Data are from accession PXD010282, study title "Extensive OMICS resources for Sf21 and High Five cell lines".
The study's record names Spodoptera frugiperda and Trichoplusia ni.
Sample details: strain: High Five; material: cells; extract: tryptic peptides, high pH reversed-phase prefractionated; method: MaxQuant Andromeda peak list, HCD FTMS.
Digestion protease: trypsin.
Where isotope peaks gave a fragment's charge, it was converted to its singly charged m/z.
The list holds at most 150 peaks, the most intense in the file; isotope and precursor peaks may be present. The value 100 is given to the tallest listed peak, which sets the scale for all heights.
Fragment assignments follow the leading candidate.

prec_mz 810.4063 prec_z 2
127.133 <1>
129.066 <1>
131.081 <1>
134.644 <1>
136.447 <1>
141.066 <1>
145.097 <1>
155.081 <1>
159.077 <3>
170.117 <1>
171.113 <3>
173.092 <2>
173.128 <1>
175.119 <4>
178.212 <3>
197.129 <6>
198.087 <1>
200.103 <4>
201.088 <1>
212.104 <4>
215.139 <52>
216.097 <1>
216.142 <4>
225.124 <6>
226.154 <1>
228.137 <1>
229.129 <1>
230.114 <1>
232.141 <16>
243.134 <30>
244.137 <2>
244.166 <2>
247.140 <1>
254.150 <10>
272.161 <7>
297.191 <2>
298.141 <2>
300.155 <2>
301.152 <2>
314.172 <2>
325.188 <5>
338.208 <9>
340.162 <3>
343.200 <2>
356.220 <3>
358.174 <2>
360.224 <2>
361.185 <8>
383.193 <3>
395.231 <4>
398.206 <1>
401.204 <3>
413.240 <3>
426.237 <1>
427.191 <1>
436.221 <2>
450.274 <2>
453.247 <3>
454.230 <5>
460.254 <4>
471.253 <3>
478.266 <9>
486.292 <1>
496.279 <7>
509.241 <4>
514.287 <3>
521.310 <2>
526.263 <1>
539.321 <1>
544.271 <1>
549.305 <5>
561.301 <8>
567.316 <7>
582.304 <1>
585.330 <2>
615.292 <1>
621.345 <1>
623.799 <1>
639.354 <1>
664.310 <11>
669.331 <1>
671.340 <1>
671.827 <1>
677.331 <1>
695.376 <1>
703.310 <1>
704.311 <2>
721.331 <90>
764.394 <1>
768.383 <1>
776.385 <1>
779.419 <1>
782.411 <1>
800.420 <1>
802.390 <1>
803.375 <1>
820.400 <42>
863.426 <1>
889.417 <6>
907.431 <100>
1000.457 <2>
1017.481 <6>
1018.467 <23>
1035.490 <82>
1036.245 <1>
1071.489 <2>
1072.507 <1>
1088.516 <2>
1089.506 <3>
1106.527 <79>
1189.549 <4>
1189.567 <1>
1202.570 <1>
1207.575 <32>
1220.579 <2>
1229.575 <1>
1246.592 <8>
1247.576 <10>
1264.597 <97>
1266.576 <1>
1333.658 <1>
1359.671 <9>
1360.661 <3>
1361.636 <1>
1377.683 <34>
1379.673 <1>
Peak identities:
| m/z | ion |
|---|---|
| 175.12 | y1 |
| 232.14 | y2 |
| 361.19 | y3 |
| 460.25 | y4 |
| 561.30 | y5 |
| 664.31 | y6 |
| 721.33 | y7 |
| 820.40 | y8 |
| 907.43 | y9 |
| 1035.49 | y10 |
| 1106.53 | y11 |
| 1207.58 | y12 |
| 1264.60 | y13 |
| 1377.68 | y14 |
| 243.13 | b2 |
| 356.22 | b3 |
| 413.24 | b4 |
| 514.29 | b5 |
| 585.33 | b6 |
| 800.42 | b8 |
| 544.27 | y5-NH3 |
| 704.31 | y7-NH3 |
| 802.39 | y8-H2O |
| 803.38 | y8-NH3 |
| 889.42 | y9-H2O |
| 1017.48 | y10-H2O |
| 1018.47 | y10-NH3 |
| 509.24 | y10-H2O++ |
| 1088.52 | y11-H2O |
| 1089.51 | y11-NH3 |
| 1189.57 | y12-H2O |
| 1246.59 | y13-H2O |
| 1247.58 | y13-NH3 |
| 623.80 | y13-H2O++ |
| 1359.67 | y14-H2O |
| 225.12 | b2-H2O |
| 338.21 | b3-H2O |
| 395.23 | b4-H2O |
| 496.28 | b5-H2O |
| 567.32 | b6-H2O |
| 695.38 | b7-H2O |
| 782.41 | b8-H2O |
| 215.14 | a2 |
| 486.29 | a5 |
| 131.08 | internal-GT-CO |
| 141.07 | internal-GT-H2O |
| 145.10 | internal-TA-CO |
| 155.08 | internal-TA-H2O |
| 159.08 | internal-GT |
| 171.11 | internal-LG |
| 173.09 | internal-TA |
| 198.09 | internal-QS-H2O |
| 200.10 | internal-AQ |
| 212.10 | internal-GTA-H2O |
| 216.10 | internal-QS |
| 230.11 | internal-GTA |
| 254.15 | internal-LGT-H2O |
| 272.16 | internal-LGT |
| 301.15 | internal-TAQ |
| 343.20 | internal-LGTA |
| 358.17 | internal-GTAQ |
| 216.14 | a2 isotope |
| 244.14 | b2 isotope |
Likeliest peptide: EILGTAQSVGCTVEGR
Est. probability: 0.99
Modifications: none
Molecular formula: C66H114N20O25S
Theoretical neutral mass: 1618.7985 Da
Error: -0.3 ppm
Share of listed intensity explained: 89%
Bonds covered: 14 of 15
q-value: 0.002
Residues whose order the peaks leave open: E1-I2